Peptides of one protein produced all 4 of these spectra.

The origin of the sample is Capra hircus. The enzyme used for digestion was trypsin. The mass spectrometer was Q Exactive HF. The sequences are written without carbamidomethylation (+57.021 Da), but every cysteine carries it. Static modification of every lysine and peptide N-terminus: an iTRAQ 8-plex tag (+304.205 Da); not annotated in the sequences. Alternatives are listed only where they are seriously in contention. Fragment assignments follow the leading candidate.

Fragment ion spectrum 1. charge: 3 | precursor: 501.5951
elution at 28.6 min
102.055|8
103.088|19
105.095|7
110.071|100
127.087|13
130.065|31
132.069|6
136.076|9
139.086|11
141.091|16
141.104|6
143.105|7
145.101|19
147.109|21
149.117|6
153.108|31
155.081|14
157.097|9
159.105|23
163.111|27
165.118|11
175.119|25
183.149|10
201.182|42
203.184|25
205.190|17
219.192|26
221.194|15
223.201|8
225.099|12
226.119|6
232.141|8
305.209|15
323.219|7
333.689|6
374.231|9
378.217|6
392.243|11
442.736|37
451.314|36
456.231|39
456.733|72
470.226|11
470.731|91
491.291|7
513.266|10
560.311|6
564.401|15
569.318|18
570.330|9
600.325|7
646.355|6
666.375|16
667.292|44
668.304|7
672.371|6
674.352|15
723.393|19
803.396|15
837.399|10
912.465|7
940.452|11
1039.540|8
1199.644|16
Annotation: {"175.119": "y1", "232.141": "y2", "456.231": "y4", "569.318": "y5", "666.375": "y6", "333.689": "y6++", "723.393": "y7", "392.243": "b1", "667.292": "b3", "837.399": "b5", "110.071": "Imm-H"}
Sequence: SCDLGPLSHGR
How sure: near certain, 99%
Alternative assignments: -

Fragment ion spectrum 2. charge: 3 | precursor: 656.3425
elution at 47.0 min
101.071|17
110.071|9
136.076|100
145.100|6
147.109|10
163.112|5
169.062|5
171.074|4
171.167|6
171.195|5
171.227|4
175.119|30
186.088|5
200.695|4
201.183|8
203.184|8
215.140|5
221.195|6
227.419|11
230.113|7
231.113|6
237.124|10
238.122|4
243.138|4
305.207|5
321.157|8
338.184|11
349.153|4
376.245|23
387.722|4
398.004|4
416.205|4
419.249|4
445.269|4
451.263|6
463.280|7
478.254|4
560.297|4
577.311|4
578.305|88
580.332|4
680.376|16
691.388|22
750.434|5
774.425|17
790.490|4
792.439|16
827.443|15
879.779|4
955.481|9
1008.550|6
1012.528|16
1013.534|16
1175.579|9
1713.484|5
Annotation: {"175.119": "y1", "338.184": "y2", "451.263": "y3", "680.376": "y5", "827.443": "y6", "955.481": "y7", "478.254": "y7++", "1175.579": "y9", "376.245": "b1", "463.280": "b2", "578.305": "b3", "691.388": "b4", "792.439": "b5", "1012.528": "b7", "321.157": "y2-NH3", "445.269": "b2-H2O", "560.297": "b3-H2O", "774.425": "b5-H2O", "186.088": "int GQ", "215.140": "int IT", "230.113": "int TQ", "349.153": "int YGQ", "101.071": "Imm-Q", "136.076": "Imm-Y", "1013.534": "b7 M+1"}
Sequence: ASDITYGQFTQLYR
How sure: near certain, 99%
Alternative assignments: -

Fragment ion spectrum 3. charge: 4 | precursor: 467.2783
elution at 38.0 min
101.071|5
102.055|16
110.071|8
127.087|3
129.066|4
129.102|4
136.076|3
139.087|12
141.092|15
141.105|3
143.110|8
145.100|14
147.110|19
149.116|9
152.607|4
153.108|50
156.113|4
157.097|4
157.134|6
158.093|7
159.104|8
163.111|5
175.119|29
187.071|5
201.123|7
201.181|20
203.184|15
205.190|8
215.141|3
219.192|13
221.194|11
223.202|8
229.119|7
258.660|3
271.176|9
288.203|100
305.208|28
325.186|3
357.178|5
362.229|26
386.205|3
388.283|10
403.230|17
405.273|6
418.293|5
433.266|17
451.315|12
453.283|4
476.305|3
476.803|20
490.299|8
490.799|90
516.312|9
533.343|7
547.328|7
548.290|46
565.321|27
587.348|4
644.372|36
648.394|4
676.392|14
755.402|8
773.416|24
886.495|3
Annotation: {"175.119": "y1", "288.203": "y2", "403.230": "y3", "516.312": "y4", "258.660": "y4++", "587.348": "y5", "644.372": "y6", "773.416": "y7", "886.495": "y8", "362.229": "b1", "433.266": "b2", "548.290": "b3", "490.799": "b4++", "158.093": "y1-NH3", "271.176": "y2-NH3", "386.205": "y3-NH3", "755.402": "y7-H2O", "405.273": "a2", "101.071": "int GA-CO", "129.066": "int GA", "187.071": "int AD", "201.123": "int ID-CO", "229.119": "int ID", "357.178": "int GAID", "102.055": "Imm-E"}
Sequence: GADKIEGAIDIR
How sure: near certain, 99%
Alternative assignments: -

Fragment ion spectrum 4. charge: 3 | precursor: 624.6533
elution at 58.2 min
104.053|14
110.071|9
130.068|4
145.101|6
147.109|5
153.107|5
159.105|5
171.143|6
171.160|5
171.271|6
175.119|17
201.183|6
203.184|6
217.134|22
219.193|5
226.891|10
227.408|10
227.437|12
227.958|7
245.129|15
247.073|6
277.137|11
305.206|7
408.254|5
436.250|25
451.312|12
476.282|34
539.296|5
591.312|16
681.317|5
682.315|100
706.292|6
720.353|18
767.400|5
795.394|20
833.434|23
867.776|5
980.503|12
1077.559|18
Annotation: {"175.119": "y1", "476.282": "y4", "591.312": "y5", "720.353": "y6", "833.434": "y7", "980.503": "y8", "1077.559": "y9", "436.250": "b1", "682.315": "b3", "795.394": "b4", "408.254": "a1", "539.296": "a2", "217.134": "int PF-CO", "245.129": "int PF", "247.073": "int MD", "104.053": "Imm-M"}
Sequence: MMDLPFLEDSTLR
How sure: near certain, 99%
Alternative assignments: -

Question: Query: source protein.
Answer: 1-phosphatidylinositol 4,5-bisphosphate phosphodiesterase gamma (PLCG1, A0A452FZB7).

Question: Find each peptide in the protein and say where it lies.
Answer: GADKIEGAIDIR (65-76), ASDITYGQFTQLYR (205-218), MMDLPFLEDSTLR (227-239), SCDLGPLSHGR (1234-1244).

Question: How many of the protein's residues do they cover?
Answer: 4% of the protein: 50 of 1296 residues.